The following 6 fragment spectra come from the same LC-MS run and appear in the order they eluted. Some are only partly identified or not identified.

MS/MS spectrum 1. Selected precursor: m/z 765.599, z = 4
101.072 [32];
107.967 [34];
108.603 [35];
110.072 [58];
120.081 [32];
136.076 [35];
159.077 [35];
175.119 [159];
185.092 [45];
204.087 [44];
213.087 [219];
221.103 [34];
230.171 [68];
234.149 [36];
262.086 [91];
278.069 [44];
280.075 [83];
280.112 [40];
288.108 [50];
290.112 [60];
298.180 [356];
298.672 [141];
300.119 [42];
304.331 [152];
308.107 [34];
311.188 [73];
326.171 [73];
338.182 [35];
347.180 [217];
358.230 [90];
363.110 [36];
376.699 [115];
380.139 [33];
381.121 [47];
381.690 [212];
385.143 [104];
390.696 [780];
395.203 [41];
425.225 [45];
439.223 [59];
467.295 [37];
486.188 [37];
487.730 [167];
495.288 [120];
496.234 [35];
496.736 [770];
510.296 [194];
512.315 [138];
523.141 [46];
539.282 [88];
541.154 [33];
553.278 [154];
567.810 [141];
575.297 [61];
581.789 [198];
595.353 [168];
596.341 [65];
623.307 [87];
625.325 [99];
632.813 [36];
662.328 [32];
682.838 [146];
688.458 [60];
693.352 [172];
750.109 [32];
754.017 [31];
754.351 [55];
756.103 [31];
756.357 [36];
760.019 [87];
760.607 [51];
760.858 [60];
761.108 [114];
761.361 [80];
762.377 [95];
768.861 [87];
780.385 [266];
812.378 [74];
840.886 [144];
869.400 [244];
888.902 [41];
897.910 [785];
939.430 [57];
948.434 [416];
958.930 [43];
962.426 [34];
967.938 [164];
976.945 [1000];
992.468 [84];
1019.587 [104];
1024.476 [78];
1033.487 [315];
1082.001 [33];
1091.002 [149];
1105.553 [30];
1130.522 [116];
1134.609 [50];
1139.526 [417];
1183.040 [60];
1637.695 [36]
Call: [+42.0106]-TAGINADGHLINTGQAMDSSDNSERTGER, about even, 60%
Neutral mass: 3058.367 Da
Assigned peaks: Imm-H at 110.072 | y1 at 175.119 | b10-H2O++ at 487.730 | b10++ at 496.736 | b11++ at 553.278 | parent-H2O++++ at 761.108 | parent-H2O++++ iso1 at 761.361 | b16-NH3++ at 780.385 | y8 at 948.434 | b28+++ at 962.426 | b10 at 992.468 | y20-H2O++ at 1082.001 | y20++ at 1091.002 | b11 at 1105.553

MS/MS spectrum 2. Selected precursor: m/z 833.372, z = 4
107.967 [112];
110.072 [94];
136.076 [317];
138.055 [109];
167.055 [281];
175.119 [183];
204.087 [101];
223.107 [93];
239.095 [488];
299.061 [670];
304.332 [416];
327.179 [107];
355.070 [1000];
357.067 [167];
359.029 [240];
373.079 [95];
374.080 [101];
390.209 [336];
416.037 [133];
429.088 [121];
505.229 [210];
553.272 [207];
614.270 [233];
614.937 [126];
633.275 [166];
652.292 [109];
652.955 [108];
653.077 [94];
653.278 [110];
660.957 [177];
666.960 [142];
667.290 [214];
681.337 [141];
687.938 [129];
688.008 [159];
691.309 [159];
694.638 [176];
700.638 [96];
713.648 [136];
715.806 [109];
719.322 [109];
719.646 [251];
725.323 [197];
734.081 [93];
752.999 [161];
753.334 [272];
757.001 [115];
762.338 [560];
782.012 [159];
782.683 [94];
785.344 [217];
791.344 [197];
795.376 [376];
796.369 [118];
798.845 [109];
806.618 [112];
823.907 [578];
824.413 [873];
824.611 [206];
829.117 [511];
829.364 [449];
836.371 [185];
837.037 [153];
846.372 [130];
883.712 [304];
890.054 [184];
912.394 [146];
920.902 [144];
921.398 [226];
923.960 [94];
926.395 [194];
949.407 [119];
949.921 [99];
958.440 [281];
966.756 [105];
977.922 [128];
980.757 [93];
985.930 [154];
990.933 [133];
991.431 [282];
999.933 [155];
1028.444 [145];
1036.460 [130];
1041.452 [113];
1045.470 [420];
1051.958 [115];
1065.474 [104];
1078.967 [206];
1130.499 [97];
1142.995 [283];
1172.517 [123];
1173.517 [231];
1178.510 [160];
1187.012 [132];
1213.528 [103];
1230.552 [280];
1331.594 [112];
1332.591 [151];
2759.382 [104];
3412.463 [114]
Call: [+229.1629]-C[+57.0215]DNC[+57.0215]RRPGGEPSPEGTTGQSYNQYSQR, almost certain, 99%
Theoretical neutral mass: 3329.4741 Da; Source protein: Fibronectin (FN1, P02751); Species: Homo sapiens; Neutral mass: 3329.459 Da
Assigned peaks: Imm-Y at 136.076 | y1 at 175.119 | y3 at 390.209 | b2 at 505.229 | y4 at 553.272 | b16+++ at 667.290 | y5 at 681.337 | y6 at 795.376 | parent-NH3++++ at 829.117 | parent-NH3++++ iso1 at 829.364 | b14-H2O++ at 912.394 | b14++ at 921.398 | b15++ at 949.921 | y7 at 958.440 | b16-H2O++ at 991.431 | y8-NH3 at 1028.444 | y8 at 1045.470 | y9 at 1173.517 | b20-NH3++ at 1178.510 | b20++ at 1187.012 | y10-NH3 at 1213.528 | y10 at 1230.552 | y11 at 1331.594 | y11 iso1 at 1332.591

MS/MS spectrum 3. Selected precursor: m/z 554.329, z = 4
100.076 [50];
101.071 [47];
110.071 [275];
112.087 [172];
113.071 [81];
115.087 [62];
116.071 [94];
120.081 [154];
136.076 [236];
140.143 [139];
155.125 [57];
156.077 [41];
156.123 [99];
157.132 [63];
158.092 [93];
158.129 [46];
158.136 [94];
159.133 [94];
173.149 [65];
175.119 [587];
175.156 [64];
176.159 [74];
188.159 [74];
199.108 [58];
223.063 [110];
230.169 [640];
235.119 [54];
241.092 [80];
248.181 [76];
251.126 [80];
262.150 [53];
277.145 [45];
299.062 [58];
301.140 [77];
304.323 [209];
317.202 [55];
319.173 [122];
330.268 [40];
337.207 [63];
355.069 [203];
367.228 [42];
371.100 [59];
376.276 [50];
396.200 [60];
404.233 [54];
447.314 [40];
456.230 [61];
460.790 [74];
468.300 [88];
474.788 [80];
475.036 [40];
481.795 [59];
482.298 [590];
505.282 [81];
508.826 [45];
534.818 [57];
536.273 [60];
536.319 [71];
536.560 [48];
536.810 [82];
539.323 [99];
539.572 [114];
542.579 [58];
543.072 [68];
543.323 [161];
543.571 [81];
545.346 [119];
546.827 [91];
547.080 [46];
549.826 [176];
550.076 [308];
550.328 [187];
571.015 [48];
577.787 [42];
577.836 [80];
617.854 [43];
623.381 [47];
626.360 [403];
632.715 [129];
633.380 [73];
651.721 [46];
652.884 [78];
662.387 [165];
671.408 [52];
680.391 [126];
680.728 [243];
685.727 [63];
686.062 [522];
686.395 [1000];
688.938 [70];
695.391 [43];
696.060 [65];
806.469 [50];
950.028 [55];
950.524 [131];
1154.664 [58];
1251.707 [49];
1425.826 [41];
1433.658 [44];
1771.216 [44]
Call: [+229.1629]-SSTTK[+229.1629]PPFK[+229.1629]PHGSR, almost certain, 99%
Theoretical neutral mass: 2213.2889 Da; Source protein: Histidine-rich glycoprotein (HRG, P04196); Species: Homo sapiens; Neutral mass: 2213.287 Da
Assigned peaks: Imm-H at 110.071 | Imm-R-NH3 at 112.087 | Imm-F at 120.081 | y1-NH3 at 158.092 | y1 at 175.119 | cleaved tag at 230.169 | y2 at 262.150 | y5++ at 277.145 | b1 at 317.202 | y3 at 319.173 | b2 at 404.233 | y4 at 456.230 | b5++ at 482.298 | b3 at 505.282 | parent-H2O++++ at 549.826 | parent-NH3++++ at 550.076 | parent-NH3++++ iso1 at 550.328 | y8++ at 577.836 | y9-NH3++ at 617.854 | y9++ at 626.360 | b11+++ at 632.715 | b12+++ at 651.721 | b8++ at 652.884 | b13+++ at 680.728 | y8 at 1154.664 | y9 at 1251.707

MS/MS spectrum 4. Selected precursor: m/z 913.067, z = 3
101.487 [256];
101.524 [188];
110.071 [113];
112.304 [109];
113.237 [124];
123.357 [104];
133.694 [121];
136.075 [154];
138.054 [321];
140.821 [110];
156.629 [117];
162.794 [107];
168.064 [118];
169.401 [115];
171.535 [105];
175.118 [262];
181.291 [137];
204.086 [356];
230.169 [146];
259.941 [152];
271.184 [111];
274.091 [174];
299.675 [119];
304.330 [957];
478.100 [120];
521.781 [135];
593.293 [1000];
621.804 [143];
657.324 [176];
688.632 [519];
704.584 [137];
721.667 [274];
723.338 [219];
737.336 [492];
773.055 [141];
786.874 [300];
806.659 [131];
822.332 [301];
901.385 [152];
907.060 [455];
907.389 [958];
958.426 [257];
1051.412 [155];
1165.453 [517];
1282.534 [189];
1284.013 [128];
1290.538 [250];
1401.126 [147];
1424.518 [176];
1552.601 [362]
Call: [+229.1629]-K[+229.1629]C[+57.0215]C[+57.0215]YDGAC[+57.0215]VNNDETC[+57.0215]EQR, highly likely, 90%
Theoretical neutral mass: 2736.1766 Da; Source protein: Complement C5 (C5, P01031); Species: Homo sapiens; Neutral mass: 2736.179 Da
Assigned peaks: Imm-Y at 136.075 | y1 at 175.118 | cleaved tag at 230.169 | b5++ at 593.293 | b6++ at 621.804 | b7++ at 657.324 | b8++ at 737.336 | b9++ at 786.874 | y6 at 822.332 | parent-H2O+++ at 907.060 | parent-NH3+++ at 907.389 | b12++ at 958.426 | y8 at 1051.412 | y9 at 1165.453 | y13 at 1552.601

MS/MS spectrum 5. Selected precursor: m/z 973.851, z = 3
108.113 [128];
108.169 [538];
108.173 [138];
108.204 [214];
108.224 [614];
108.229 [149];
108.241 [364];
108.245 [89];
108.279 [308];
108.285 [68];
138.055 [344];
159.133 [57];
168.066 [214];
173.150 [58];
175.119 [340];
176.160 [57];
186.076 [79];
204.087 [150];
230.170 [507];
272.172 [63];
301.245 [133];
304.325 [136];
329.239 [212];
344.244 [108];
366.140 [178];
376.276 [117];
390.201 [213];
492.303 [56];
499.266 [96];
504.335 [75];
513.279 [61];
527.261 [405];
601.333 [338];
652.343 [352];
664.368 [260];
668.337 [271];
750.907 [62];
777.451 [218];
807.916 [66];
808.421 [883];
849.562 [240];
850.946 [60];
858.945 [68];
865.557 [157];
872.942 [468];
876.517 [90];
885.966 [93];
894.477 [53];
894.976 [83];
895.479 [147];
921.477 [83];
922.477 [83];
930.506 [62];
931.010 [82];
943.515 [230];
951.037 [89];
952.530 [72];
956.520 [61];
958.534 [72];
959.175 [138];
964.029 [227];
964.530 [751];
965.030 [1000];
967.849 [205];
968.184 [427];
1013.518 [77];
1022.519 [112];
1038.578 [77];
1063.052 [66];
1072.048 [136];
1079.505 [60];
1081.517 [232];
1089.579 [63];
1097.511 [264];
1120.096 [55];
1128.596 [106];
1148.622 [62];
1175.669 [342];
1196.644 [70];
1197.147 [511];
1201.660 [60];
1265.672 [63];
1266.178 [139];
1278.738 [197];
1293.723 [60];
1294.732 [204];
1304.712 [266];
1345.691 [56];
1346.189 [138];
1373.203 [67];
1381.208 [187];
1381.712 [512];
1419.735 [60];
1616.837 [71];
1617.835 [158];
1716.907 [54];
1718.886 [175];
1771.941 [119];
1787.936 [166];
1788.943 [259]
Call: [+229.1629]-C[+57.0215]HPGYK[+229.1629]PTTDEPTTVIC[+57.0215]QK[+229.1629], almost certain, 99%
Theoretical neutral mass: 2918.5239 Da; Source protein: C4b-binding protein alpha chain (C4BPA, P04003); Species: Homo sapiens; Neutral mass: 2918.531 Da
Assigned peaks: cleaved tag at 230.170 | y1 at 376.276 | b1 at 390.201 | a2 at 499.266 | y2 at 504.335 | b2 at 527.261 | b6++ at 601.333 | y3 at 664.368 | b9++ at 750.907 | y4 at 777.451 | b10++ at 808.421 | y13-H2O++ at 850.946 | b11++ at 872.942 | y5 at 876.517 | b12++ at 921.477 | parent-H2O+++ at 967.849 | parent-NH3+++ at 968.184 | b14-H2O++ at 1013.518 | b14++ at 1022.519 | y14++ at 1038.578 | b15-H2O++ at 1063.052 | b15++ at 1072.048 | b16++ at 1128.596 | y16++ at 1148.622 | y8 at 1175.669 | y17++ at 1197.147 | b6 at 1201.660 | y18++ at 1265.672 | y18++ iso1 at 1266.178 | y9 at 1304.712 | y10 at 1419.735 | y13 at 1718.886

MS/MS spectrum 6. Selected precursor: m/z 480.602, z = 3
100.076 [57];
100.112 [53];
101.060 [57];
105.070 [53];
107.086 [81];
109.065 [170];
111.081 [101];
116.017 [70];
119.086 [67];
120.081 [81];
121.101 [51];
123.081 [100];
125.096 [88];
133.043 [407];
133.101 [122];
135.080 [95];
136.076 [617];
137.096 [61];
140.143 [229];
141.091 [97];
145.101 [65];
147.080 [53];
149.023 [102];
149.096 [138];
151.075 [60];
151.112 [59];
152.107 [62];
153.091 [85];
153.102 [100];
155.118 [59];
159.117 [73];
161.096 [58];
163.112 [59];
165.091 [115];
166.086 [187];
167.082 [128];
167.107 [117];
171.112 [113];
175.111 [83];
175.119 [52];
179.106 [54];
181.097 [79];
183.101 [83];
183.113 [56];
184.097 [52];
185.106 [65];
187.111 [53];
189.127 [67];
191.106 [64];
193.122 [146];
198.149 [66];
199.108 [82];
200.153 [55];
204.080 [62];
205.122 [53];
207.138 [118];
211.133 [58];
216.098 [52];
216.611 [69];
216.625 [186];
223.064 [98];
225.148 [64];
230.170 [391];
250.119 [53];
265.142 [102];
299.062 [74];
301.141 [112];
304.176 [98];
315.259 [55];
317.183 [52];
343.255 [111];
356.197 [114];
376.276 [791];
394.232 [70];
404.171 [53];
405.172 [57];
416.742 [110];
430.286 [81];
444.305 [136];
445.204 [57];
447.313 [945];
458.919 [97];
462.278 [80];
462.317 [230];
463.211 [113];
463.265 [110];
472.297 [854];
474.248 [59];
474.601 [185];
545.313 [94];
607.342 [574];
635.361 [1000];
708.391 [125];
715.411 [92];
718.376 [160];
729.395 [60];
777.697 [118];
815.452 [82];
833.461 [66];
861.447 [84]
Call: [+229.1629]-LEYPTC[+57.0215]AK[+229.1629], almost certain, 99%
Theoretical neutral mass: 1438.7896 Da; Neutral mass: 1438.784 Da
Assigned peaks: Imm-C(cam) at 133.043 | Imm-Y at 136.076 | internal PT-CO at 171.112 | internal PT-H2O at 181.097 | internal PT at 199.108 | cleaved tag at 230.170 | y3++ at 304.176 | a1 at 315.259 | b1 at 343.255 | y1 at 376.276 | y2-NH3 at 430.286 | a2 at 444.305 | y2 at 447.313 | b2 at 472.297 | parent-H2O+++ at 474.601 | y3 at 607.342 | b3 at 635.361 | y4 at 708.391 | b5-H2O at 815.452 | b5 at 833.461

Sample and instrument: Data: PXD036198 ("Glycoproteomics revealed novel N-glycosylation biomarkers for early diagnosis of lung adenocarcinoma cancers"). The sample was obtained from Homo sapiens. The study asked whether plasma protein N-glycosylation sites can serve as biomarkers for early diagnosis of lung adenocarcinoma. Plasma from stage I lung adenocarcinoma patients and healthy controls was TMT-labelled, enriched for N-glycopeptides and analysed by LC-MS/MS. Only a few fraction runs of one multiplexed set are deposited here. The protein sample was treated with trypsin for digestion. MS/MS on Q Exactive HF, fragmentation by HCD.